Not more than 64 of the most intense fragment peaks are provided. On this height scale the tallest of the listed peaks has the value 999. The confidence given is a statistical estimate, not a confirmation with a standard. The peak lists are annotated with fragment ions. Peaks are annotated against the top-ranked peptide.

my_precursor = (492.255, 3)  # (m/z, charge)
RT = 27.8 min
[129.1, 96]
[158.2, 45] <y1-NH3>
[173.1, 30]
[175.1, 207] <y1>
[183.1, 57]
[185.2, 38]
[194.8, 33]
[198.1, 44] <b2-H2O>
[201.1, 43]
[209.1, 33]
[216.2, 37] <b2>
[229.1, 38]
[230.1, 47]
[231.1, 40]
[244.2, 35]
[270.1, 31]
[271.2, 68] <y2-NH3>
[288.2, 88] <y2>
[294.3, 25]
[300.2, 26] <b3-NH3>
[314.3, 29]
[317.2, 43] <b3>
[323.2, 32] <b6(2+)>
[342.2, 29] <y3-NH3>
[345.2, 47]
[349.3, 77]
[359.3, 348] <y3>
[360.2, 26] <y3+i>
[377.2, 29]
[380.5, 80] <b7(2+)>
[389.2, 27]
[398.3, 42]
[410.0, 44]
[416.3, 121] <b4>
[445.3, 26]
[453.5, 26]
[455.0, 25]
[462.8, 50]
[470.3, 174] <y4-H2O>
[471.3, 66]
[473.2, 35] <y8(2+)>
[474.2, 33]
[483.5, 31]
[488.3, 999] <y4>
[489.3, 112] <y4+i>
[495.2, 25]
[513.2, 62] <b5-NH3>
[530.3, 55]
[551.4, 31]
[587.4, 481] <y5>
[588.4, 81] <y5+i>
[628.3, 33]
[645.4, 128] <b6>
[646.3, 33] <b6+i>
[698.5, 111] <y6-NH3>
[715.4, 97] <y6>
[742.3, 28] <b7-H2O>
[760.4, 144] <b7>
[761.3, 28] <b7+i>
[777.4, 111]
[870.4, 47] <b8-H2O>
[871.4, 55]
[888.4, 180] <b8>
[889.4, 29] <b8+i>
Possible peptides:
- KSTVNDDQVEALR (confidence 99%)
Chemical formula: C60H103N19O24
Calculated mass: 1473.7423 Da
Explained intensity: 74%
Cleavages seen: 11 of 12
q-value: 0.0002
Measured neutral mass: 1473.743 Da

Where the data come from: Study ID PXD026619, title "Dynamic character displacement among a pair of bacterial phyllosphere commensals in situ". Species listed for the study: Rhizobium sp. Leaf68 and Sphingomonas sp. Leaf257. Enzyme used for proteolysis: trypsin. Instrument: Orbitrap Fusion, HCD. Fragment tolerance: 0.5 m/z.